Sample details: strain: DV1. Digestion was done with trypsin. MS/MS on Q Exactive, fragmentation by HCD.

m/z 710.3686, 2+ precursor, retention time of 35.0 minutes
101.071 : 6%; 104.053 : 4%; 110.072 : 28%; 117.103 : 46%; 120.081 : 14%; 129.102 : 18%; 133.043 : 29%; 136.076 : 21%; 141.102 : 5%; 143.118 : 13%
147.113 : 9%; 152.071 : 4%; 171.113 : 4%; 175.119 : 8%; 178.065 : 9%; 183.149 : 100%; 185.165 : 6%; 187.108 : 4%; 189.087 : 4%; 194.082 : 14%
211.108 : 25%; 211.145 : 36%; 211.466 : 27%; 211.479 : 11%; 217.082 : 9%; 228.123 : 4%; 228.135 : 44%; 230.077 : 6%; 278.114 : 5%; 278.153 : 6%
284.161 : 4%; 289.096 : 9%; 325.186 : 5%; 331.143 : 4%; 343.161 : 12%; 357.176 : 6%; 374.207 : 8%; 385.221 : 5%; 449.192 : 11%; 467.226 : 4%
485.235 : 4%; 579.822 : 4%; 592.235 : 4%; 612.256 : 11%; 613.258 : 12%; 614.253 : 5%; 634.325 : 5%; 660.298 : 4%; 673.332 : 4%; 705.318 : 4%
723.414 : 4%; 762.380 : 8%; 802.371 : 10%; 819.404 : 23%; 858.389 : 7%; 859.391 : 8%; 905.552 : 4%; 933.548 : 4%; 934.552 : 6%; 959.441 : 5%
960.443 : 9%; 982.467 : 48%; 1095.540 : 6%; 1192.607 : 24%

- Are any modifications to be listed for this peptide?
  No, there is none to report.

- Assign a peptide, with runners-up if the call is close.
  1. VQPIYGGANEIMK 99%

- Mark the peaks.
  101.071 → imm. Q
104.053 → imm. M
129.102 → y1-H2O
136.076 → imm. Y
147.113 → y1
211.108 → b2-NH3
228.135 → b2
278.114 → internal YGG
278.153 → y2
325.186 → b3
357.176 → internal NEI
374.207 → y3-NH3
634.325 → y5
762.380 → y7
802.371 → y8-NH3
819.404 → y8
982.467 → y9
1095.540 → y10
1192.607 → y11

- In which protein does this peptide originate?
  Long-chain-acyl-CoA dehydrogenase (BOX15_Mlig010023g2, A0A267E882), residues 399 to 411; it is shared, with other genes numbering 4.

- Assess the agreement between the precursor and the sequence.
  Using the theoretical m/z of 710.3687, one obtains an error of -0.1 ppm.